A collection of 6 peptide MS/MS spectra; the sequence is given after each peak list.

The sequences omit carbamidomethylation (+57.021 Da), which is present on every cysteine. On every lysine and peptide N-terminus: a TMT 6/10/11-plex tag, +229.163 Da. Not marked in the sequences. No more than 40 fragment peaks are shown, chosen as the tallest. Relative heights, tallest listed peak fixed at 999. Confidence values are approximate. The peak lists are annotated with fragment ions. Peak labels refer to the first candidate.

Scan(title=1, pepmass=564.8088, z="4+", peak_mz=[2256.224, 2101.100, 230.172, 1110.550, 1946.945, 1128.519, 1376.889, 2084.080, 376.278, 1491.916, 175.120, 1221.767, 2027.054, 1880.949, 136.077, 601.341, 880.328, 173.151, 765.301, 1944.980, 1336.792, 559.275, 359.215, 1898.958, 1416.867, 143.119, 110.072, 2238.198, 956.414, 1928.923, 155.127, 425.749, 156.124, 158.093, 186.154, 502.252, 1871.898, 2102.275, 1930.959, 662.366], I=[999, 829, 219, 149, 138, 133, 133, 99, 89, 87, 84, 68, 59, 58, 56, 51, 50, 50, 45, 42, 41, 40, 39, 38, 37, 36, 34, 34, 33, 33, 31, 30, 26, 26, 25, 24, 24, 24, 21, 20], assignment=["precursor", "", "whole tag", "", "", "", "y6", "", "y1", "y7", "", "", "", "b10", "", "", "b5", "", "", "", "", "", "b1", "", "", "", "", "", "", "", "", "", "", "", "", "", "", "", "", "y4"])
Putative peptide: EMCDDKKGNDK
ID confidence: 90%
Mods: only the fixed ones
Calculated monoisotopic mass: 2255.2061 Da
Precursor error: -0.0 ppm

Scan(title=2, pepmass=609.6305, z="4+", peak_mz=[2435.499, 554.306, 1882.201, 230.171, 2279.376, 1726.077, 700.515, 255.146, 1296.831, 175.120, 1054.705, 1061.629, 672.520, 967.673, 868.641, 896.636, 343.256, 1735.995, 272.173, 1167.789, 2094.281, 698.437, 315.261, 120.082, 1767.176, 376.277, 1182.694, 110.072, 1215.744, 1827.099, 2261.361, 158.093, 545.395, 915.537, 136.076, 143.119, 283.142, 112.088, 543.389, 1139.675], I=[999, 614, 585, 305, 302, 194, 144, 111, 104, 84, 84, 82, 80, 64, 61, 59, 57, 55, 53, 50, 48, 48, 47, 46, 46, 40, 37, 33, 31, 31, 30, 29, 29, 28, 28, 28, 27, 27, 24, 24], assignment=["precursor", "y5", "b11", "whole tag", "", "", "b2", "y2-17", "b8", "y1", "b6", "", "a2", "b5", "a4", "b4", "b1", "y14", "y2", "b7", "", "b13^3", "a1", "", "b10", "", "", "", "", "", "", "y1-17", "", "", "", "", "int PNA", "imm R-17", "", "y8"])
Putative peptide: IKPVASLEIKDPNAPR
ID confidence: 99%
Mods: only the fixed ones
Calculated monoisotopic mass: 2434.4880 Da
Precursor error: +2.0 ppm

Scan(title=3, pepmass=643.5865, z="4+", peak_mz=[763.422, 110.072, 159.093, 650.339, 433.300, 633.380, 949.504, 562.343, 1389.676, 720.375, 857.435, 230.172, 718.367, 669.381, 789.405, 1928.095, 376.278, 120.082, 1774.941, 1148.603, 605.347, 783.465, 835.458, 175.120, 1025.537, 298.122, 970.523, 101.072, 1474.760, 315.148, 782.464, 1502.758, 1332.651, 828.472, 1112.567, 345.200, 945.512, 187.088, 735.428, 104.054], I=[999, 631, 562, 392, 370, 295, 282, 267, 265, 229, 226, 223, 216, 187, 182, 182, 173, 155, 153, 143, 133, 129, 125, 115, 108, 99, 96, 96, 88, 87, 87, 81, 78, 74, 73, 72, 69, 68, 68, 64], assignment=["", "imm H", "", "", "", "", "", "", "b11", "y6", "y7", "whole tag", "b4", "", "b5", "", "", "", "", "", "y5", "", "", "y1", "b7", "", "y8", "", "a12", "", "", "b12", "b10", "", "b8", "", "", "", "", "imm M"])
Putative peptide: EMIDAVHSYGGIVLHDVISMR
ID confidence: 99%
Mods: only the fixed ones
Calculated monoisotopic mass: 2570.3188 Da
Precursor error: -0.7 ppm

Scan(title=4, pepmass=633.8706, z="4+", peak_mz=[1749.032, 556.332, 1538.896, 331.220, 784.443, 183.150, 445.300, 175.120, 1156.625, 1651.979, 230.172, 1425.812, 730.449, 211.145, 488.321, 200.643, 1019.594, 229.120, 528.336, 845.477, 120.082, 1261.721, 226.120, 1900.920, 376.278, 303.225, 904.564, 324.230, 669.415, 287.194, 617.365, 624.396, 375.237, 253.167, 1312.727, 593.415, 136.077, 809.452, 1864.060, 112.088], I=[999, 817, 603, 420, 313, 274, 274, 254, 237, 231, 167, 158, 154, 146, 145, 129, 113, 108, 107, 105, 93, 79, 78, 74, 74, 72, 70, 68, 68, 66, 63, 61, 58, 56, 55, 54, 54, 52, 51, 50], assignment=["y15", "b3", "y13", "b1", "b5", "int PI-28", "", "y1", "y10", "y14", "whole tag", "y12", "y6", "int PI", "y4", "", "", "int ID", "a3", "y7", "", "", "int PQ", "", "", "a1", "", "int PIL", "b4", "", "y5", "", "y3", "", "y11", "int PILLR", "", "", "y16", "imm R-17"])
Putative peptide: TPQIDPILLRPVDDLELTVR
ID confidence: 99%
Mods: only the fixed ones
Calculated monoisotopic mass: 2531.4526 Da
Precursor error: +0.3 ppm

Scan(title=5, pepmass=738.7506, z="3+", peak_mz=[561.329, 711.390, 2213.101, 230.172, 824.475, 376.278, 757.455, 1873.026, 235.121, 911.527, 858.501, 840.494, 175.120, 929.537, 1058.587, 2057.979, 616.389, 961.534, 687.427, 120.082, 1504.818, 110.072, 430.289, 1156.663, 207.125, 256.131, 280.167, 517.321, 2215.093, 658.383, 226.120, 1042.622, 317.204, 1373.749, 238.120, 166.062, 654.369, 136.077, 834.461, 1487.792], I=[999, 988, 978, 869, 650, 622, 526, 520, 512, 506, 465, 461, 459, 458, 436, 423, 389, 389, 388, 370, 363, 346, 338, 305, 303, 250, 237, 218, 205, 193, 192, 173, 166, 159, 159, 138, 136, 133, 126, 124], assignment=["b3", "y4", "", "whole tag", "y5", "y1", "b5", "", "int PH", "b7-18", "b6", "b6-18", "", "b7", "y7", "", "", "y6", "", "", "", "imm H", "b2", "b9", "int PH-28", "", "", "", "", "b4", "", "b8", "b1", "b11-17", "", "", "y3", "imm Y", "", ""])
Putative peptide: SLMPVTALNPHIGYDK
ID confidence: 99%
Mods: only the fixed ones
Calculated monoisotopic mass: 2213.2284 Da
Precursor error: +0.7 ppm

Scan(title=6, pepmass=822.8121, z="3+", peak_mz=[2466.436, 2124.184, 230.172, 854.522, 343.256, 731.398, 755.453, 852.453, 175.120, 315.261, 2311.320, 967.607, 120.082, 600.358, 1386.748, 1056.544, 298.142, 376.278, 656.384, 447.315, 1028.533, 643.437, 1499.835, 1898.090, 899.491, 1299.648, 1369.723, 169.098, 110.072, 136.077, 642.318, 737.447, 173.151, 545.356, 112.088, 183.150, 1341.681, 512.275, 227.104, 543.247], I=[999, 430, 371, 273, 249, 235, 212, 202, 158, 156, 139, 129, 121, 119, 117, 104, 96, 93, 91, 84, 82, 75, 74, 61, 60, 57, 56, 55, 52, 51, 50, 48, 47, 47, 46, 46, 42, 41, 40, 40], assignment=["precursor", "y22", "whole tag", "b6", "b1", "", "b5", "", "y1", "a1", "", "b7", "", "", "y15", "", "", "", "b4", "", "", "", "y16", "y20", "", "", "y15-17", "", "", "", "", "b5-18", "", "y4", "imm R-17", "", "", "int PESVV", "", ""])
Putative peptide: LPESVVIIGGGAAGTAAVETLRR
ID confidence: 90%
Mods: only the fixed ones
Calculated monoisotopic mass: 2465.4169 Da
Precursor error: -1.0 ppm

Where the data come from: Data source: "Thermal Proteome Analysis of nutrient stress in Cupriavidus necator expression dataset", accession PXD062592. Derived from Cupriavidus necator H16. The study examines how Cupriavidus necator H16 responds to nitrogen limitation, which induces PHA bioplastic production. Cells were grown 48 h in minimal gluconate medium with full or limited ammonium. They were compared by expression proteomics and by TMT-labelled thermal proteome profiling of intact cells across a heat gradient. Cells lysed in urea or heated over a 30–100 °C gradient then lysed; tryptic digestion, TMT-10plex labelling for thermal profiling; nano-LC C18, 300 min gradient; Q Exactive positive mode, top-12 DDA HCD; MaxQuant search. Digestion of the proteins employed trypsin. Tandem mass spectra were obtained on Q Exactive. The software merged each recognised isotope cluster into one peak at charge 1.